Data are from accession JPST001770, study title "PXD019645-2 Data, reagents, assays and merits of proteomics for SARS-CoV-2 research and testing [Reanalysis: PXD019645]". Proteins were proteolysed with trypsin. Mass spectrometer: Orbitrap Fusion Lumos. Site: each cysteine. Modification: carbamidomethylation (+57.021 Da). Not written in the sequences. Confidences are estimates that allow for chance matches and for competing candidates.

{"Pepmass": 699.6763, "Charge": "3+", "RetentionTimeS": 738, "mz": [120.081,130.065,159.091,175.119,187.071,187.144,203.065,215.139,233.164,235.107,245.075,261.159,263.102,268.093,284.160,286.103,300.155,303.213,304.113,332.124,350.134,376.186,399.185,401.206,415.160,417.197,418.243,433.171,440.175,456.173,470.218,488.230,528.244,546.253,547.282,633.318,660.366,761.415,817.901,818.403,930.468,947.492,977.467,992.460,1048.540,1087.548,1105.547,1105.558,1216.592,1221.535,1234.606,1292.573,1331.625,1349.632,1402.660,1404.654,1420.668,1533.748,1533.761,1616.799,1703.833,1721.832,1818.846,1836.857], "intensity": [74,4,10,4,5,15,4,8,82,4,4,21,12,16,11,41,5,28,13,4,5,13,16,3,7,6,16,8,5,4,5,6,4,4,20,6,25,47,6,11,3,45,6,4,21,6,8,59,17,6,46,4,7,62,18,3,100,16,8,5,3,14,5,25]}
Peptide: LFDSTIADEGTWTLEDRK [99%]
Modified residues: none | Formula: C92H141N23O33 | Error: +0.4 ppm | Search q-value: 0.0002 | Observed mass: 2096.007 Da | Order not fixed by the main ion series: L1-F2, R17-K18
Assignments:
120.081  Imm-F
159.091  Imm-W
187.071  int. AD
187.144  int. TI-CO
203.065  int. DS
215.139  int. TI
233.164  a(2)
235.107  int. FD-CO
245.075  int. DE
261.159  b(2)
263.102  int. FD
286.103  int. DST-H2O
300.155  int. IAD
303.213  y(2)
304.113  int. DST
332.124  int. FDS-H2O
350.134  int. FDS
376.186  b(3)
417.197  int. DSTI
418.243  y(3)
546.253  b(5)-H2O
547.282  y(4)
660.366  y(5)
761.415  y(6)
817.901  y(14)^2
818.403  y(14)^2 M+1
930.468  y(7)-NH3
947.492  y(7)
992.460  b(9)
1048.540  y(8)
1087.548  y(9)-H2O
1105.558  y(9)
1216.592  y(10)-H2O
1234.606  y(10)
1331.625  y(11)-H2O
1349.632  y(11)
1402.660  y(12)-H2O
1420.668  y(12)
1533.748  y(13)
1616.799  y(14)-H2O
1703.833  y(15)-H2O
1721.832  y(15)
1818.846  y(16)-H2O
1836.857  y(16)